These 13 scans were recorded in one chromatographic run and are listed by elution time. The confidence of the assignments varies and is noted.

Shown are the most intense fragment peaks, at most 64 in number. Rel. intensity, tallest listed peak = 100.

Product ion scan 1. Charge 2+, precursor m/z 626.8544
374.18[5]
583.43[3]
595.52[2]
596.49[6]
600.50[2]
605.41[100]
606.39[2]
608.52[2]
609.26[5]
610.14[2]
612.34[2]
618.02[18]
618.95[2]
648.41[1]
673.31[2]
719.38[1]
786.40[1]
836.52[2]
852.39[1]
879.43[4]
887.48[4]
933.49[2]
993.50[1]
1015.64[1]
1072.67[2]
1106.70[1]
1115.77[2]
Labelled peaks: 374.18 [y4]; 673.31 [y7]; 887.48 [y9]; 879.43 [b8]; 993.50 [b10]; 618.02 [p-H2O^2]
Suggested sequence: (carb)-HGKTIIADGGIK 75%

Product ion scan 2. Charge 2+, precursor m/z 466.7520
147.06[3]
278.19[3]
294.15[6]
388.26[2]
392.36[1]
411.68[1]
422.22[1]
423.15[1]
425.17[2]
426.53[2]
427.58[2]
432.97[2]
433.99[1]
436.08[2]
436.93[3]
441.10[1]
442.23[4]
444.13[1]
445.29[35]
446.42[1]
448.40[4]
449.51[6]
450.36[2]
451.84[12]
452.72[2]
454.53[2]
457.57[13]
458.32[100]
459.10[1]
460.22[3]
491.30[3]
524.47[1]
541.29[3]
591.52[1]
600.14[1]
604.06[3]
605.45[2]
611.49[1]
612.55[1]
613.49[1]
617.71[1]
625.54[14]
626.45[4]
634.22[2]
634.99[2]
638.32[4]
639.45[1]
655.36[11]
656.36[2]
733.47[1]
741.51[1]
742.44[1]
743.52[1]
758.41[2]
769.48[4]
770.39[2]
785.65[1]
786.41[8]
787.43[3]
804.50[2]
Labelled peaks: 147.06 [y1]; 278.19 [y2]; 491.30 [y4]; 442.23 [b3]; 541.29 [b4]; 655.36 [b5]; 786.41 [b6]; 425.17 [b3-NH3]; 638.32 [b5-NH3]; 769.48 [b6-NH3]; 758.41 [a6]; 457.57 [p-H2O^2]; 639.45 [b5-NH3 iso1]; 656.36 [b5 iso1]; 770.39 [b6-NH3 iso1]; 787.43 [b6 iso1]
Suggested sequence: (carb)-RLEVNMK 85%
Precursor error: -1.6 ppm | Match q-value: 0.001

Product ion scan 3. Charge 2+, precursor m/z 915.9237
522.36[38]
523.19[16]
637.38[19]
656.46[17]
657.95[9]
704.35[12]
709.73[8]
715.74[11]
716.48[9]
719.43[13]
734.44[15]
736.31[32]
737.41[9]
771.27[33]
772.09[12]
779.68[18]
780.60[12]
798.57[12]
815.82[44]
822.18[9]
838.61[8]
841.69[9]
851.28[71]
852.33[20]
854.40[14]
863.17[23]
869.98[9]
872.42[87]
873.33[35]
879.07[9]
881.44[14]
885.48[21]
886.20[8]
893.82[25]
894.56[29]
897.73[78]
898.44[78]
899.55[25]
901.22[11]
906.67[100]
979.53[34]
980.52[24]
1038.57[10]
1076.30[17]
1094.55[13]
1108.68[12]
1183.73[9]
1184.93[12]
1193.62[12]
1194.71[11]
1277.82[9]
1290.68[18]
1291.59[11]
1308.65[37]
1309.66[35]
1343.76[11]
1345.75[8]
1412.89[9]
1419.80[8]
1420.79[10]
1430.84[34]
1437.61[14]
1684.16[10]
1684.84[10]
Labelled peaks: 522.36 [y4]; 637.38 [y5]; 736.31 [y6]; 979.53 [y8]; 1183.73 [y10]; 1343.76 [y11]; 1430.84 [y12]; 815.82 [y14^2]; 704.35 [b7]; 1094.55 [b10]; 1193.62 [b11]; 1308.65 [b12]; 1437.61 [b13]; 1290.68 [b12-H2O]; 719.43 [y6-NH3 or b13^2]; 906.67 [p-H2O^2]; 523.19 [y4 iso1]; 737.41 [y6 iso1]; 980.52 [y8 iso1]; 1194.71 [b11 iso1]; 1309.66 [b12 iso1]
Suggested sequence: EAAQSC(cam)GFKDVDEFVK via the M+1 peak 99%
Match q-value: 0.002

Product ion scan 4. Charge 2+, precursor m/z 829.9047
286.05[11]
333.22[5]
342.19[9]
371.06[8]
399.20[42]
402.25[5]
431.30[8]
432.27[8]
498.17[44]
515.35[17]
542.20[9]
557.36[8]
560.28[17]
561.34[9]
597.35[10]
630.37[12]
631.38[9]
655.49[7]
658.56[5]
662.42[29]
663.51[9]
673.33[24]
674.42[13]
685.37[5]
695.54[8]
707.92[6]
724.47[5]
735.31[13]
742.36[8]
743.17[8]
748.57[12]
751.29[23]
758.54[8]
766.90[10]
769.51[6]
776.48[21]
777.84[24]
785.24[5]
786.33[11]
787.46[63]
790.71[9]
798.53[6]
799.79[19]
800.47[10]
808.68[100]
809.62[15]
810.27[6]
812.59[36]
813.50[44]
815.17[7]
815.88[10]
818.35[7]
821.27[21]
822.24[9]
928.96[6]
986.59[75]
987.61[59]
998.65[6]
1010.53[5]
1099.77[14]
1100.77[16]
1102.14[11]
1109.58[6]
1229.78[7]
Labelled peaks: 662.42 [y6]; 776.48 [y7]; 986.59 [y9]; 1099.77 [y10]; 431.30 [b5]; 560.28 [b6]; 673.33 [b7]; 758.54 [y7-H2O]; 342.19 [b4-H2O]; 542.20 [b6-H2O]; 742.36 [a8]; 821.27 [p-H2O^2]; 663.51 [y6 iso1]; 674.42 [b7 iso1]; 987.61 [y9 iso1]
Suggested sequence: (carb)-DGSGAELPINPGPTYK 35%

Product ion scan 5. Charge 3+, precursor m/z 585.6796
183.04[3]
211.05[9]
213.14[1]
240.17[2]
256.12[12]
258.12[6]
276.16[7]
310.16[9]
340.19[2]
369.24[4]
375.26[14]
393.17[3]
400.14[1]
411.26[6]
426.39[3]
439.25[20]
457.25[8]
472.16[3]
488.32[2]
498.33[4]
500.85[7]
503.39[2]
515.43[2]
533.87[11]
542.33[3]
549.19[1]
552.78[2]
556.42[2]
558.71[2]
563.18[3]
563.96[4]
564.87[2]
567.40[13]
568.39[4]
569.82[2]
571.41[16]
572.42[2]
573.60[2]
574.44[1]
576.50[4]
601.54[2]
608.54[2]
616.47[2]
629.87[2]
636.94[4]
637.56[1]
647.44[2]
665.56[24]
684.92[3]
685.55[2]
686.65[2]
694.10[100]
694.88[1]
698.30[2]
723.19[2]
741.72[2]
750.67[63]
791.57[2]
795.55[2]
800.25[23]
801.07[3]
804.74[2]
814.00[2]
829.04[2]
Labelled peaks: 503.39 [y4]; 515.43 [y9^2]; 636.94 [y12^2]; 665.56 [y13^2]; 694.10 [y14^2]; 750.67 [y15^2]; 800.25 [y16^2]; 533.87 [y16^3]; 256.12 [b2]; 369.24 [b3]; 426.39 [b4]
Suggested sequence: (carb)-IVLGGGVSRAGELLRSK 85%
Precursor error: +0.4 ppm | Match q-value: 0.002

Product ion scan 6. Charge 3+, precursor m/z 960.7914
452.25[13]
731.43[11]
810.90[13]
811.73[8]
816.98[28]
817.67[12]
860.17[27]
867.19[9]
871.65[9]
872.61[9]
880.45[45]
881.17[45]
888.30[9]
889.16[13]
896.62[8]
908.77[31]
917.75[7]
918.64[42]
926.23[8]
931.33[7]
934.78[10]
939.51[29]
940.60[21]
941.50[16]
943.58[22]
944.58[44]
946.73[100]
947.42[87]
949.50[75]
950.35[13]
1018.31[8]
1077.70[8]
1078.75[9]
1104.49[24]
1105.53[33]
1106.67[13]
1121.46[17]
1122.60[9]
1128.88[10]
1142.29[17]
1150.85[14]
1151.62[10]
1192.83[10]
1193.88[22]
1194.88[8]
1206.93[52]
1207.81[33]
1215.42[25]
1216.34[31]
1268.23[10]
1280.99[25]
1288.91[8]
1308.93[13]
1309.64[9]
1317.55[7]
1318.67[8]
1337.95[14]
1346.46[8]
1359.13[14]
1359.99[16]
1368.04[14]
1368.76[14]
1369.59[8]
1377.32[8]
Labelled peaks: 452.25 [y4]; 1105.53 [y10]; 880.45 [y16^2]; 1018.31 [y18^2]; 816.98 [y22^3]; 1121.46 [b9]; 888.30 [b15^2]; 1150.85 [b20^2]; 1317.55 [b23^2]; 1368.04 [b24^2]; 1104.49 [b9-NH3]; 731.43 [y13^2 or y19^3]; 1288.91 [b22^2 or y23^2]; 1106.67 [y10 iso1]; 1122.60 [b9 iso1]
Suggested sequence: (carb)-MEEGSLRC(cam)DANISLRPIGQEEFGTK 30%

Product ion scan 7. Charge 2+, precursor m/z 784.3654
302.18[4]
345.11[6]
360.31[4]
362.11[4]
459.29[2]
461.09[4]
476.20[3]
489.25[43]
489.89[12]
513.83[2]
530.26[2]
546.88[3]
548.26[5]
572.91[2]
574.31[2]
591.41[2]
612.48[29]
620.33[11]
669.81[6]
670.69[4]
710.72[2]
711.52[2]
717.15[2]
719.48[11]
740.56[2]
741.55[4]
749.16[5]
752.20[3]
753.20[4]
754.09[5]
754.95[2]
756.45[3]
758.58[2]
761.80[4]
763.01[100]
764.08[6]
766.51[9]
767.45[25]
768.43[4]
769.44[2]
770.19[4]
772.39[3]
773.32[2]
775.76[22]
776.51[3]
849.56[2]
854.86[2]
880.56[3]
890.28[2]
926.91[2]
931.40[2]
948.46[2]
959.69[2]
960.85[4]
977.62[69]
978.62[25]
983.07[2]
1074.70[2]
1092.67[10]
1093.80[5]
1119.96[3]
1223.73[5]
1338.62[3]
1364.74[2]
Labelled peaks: 360.31 [y3]; 489.25 [y4]; 620.33 [y5]; 767.45 [y6]; 880.56 [y7]; 977.62 [y8]; 1092.67 [y9]; 546.88 [y9^2]; 1223.73 [y10]; 612.48 [y10^2]; 1338.62 [y11]; 719.48 [y12^2]; 345.11 [b3]; 476.20 [b4]; 591.41 [b5]; 948.46 [b8]; 1364.74 [b11]; 959.69 [y8-H2O]; 775.76 [p-H2O^2]; 768.43 [y6 iso1]; 978.62 [y8 iso1]; 1093.80 [y9 iso1]
Suggested sequence: (carb)-SVDMDPIFMERGK 85%
Precursor error: -0.5 ppm | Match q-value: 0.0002

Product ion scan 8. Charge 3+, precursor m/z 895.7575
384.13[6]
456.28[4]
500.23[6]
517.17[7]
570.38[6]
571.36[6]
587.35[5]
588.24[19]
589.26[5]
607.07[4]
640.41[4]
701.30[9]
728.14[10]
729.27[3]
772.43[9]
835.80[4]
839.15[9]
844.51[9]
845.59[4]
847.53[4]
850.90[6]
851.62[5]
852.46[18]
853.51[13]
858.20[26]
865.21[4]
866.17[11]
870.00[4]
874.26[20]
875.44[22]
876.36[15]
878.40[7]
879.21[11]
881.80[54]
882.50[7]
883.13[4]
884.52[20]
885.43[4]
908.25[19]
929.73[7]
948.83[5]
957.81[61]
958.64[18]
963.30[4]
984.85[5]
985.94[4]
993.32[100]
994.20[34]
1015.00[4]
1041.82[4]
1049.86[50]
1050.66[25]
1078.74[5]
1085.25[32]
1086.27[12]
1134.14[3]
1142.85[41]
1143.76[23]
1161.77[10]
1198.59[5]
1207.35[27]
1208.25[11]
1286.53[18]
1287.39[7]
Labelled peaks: 728.14 [y11^2]; 850.90 [y13^2]; 908.25 [y14^2]; 957.81 [y15^2]; 993.32 [y16^2]; 1049.86 [y17^2]; 1085.25 [y18^2]; 1142.85 [y19^2]; 1207.35 [y20^2]; 839.15 [y21^3]; 1286.53 [y22^2]; 517.17 [b5]; 588.24 [b6]; 701.30 [b7]; 772.43 [b8]; 875.44 [b16^2]; 384.13 [b4-H2O]; 589.26 [b6 iso1]
Suggested sequence: (carb)-AGTEDALAVNMDLEFERNAERYK 85%
Precursor error: +0.2 ppm | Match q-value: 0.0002

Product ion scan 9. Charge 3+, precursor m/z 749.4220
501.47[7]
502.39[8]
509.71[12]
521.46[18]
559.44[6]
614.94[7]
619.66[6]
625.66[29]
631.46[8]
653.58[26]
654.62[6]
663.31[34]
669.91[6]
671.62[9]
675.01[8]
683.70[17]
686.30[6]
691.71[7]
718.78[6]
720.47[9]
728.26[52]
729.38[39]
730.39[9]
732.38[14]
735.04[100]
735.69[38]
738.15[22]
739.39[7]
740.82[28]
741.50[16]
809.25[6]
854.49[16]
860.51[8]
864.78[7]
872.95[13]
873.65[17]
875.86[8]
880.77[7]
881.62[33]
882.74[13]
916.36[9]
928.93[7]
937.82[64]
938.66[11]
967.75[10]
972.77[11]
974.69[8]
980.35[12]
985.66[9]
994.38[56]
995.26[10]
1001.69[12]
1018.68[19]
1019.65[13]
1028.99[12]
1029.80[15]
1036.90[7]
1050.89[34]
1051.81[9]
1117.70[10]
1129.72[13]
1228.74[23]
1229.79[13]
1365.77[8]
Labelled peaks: 502.39 [y4]; 631.46 [y5]; 881.62 [y7]; 1018.68 [y8]; 1117.70 [y9]; 875.86 [y15^2]; 967.75 [y17^2]; 653.58 [b6]; 854.49 [b8]; 1001.69 [b9]; 501.47 [b9^2]; 1129.72 [b10]; 1228.74 [b11]; 1365.77 [b12]; 683.70 [b12^2]; 872.95 [b15^2]; 937.82 [b16^2]; 994.38 [b17^2]; 663.31 [b17^3]; 1050.89 [b18^2]; 1036.90 [y18-H2O^2]; 625.66 [b16^3 or a6]; 654.62 [b6 iso1]; 882.74 [y7 iso1]; 1019.65 [y8 iso1]; 1229.79 [b11 iso1]
Suggested sequence: (carb)-IRAIGVSNFQVHHLEELLK 80%

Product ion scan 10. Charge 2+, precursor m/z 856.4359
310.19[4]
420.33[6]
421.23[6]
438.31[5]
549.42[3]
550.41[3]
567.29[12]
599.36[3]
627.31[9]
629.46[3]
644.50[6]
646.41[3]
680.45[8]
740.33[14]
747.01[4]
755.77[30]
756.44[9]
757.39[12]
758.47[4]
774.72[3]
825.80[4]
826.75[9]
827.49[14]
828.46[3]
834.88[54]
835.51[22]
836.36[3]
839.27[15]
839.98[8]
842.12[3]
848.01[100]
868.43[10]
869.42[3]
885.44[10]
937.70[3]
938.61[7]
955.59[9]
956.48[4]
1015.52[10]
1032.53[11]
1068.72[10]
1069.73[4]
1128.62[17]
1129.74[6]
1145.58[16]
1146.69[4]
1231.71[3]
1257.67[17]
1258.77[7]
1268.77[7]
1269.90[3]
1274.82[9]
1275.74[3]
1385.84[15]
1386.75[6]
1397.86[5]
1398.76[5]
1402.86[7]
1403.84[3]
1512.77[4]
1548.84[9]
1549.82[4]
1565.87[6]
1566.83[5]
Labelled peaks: 310.19 [y2]; 438.31 [y3]; 567.29 [y4]; 680.45 [y5]; 827.49 [y6]; 955.59 [y7]; 1068.72 [y8]; 1268.77 [y10]; 1397.86 [y11]; 1512.77 [y12]; 757.39 [b6]; 885.44 [b7]; 1032.53 [b8]; 1145.58 [b9]; 1274.82 [b10]; 1402.86 [b11]; 1565.87 [b12]; 420.33 [y3-H2O]; 627.31 [b5-NH3]; 740.33 [b6-NH3]; 868.43 [b7-NH3]; 1015.52 [b8-NH3]; 1128.62 [b9-NH3]; 1257.67 [b10-NH3]; 1385.84 [b11-NH3]; 1548.84 [b12-NH3]; 758.47 [b6 iso1]; 828.46 [y6 iso1]; 869.42 [b7-NH3 iso1]; 956.48 [y7 iso1]; 1069.73 [y8 iso1]; 1129.74 [b9-NH3 iso1]; 1146.69 [b9 iso1]; 1258.77 [b10-NH3 iso1]; 1269.90 [y10 iso1]; 1275.74 [b10 iso1]; 1386.75 [b11-NH3 iso1]; 1398.76 [y11 iso1]; 1403.84 [b11 iso1]; 1549.82 [b12-NH3 iso1]; 1566.83 [b12 iso1]
Suggested sequence: (carb)-RDESIIQFIEQYK 85%
Precursor error: -0.3 ppm | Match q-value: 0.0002

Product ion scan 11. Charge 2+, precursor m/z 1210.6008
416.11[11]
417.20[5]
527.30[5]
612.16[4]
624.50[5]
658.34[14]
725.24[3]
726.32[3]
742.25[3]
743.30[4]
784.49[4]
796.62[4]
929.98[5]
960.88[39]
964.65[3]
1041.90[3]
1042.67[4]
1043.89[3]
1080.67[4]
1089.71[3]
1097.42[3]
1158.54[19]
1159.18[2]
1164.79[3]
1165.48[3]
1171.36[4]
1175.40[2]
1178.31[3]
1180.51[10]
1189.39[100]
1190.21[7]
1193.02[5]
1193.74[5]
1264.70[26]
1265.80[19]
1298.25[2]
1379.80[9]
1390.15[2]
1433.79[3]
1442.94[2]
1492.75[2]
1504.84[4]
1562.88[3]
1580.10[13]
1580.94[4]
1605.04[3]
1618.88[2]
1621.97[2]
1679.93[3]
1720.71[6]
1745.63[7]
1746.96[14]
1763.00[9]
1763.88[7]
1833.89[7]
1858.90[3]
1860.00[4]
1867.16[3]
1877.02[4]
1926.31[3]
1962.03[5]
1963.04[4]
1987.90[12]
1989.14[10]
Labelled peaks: no ion series assigned
Suggested sequence: unknown

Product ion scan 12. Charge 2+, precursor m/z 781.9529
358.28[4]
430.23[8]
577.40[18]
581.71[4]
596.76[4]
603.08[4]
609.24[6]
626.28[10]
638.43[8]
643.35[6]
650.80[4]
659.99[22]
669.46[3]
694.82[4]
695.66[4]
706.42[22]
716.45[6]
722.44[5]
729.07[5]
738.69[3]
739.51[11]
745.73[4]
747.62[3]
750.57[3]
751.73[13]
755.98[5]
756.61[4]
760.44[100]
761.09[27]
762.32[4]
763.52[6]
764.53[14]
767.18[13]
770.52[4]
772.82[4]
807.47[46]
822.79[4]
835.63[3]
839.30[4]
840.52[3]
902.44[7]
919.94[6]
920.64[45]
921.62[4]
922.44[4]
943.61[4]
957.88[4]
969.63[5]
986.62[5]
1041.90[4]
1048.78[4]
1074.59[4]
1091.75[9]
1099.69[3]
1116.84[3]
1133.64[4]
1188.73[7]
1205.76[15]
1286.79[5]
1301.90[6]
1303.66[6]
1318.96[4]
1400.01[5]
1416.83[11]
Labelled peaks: 430.23 [y4]; 577.40 [y5]; 706.42 [y6]; 807.47 [y7]; 920.64 [y8]; 1091.75 [y9]; 1205.76 [y10]; 659.99 [y11^2]; 716.45 [y12^2]; 358.28 [b3]; 643.35 [b5]; 986.62 [b8]; 1133.64 [b9]; 1303.66 [b11]; 1416.83 [b12]; 1074.59 [y9-NH3]; 1188.73 [y10-NH3]; 626.28 [b5-NH3]; 739.51 [b6-NH3]; 1286.79 [b11-NH3]; 921.62 [y8 iso1]
Suggested sequence: MLLNK(carb)LTEFGIIK 90%
Precursor error: +0.7 ppm | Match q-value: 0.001

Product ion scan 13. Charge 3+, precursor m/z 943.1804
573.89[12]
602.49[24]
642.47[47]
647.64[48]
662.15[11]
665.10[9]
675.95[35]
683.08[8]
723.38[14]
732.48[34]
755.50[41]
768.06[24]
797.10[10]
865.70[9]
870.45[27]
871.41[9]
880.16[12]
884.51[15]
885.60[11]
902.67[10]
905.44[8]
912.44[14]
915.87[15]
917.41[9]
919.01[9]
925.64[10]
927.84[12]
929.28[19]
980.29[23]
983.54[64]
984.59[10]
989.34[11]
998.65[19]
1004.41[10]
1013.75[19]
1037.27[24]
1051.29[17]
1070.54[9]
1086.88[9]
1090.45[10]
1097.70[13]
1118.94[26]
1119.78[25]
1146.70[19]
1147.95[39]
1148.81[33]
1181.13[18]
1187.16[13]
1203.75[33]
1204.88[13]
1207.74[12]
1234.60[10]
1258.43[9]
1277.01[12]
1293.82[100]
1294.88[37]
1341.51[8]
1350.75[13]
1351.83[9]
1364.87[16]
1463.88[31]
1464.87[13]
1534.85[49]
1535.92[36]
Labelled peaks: 642.47 [y6]; 755.50 [y7]; 884.51 [y8]; 998.65 [y9]; 1097.70 [y10]; 1293.82 [y12]; 647.64 [y12^2]; 1364.87 [y13]; 683.08 [y13^2]; 870.45 [b7]; 983.54 [b8]; 1146.70 [b9]; 573.89 [b9^2]; 1203.75 [b10]; 602.49 [b10^2]; 1350.75 [b11]; 675.95 [b11^2]; 1463.88 [b12]; 732.48 [b12^2]; 1534.85 [b13]; 768.06 [b13^2]; 915.87 [b16^2]; 1037.27 [b18^2]; 1341.51 [b24^2]; 871.41 [b7 iso1]; 984.59 [b8 iso1]; 1204.88 [b10 iso1]; 1294.88 [y12 iso1]; 1351.83 [b11 iso1]; 1464.87 [b12 iso1]; 1535.92 [b13 iso1]
Suggested sequence: (carb)-EEAERLVIYGFLAPVVNELPIEGVK 40%

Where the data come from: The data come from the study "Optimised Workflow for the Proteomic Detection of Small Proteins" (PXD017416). Species of origin: Bacillus subtilis subsp. subtilis str. 168. Conditions of this sample: strain: 168 trp+; material: cells; extract: Lys-C digest; method: LTQ Orbitrap Elite, CID. Fragmentation | CID. Low-resolution MS/MS; allow 0.5 m/z on fragment masses.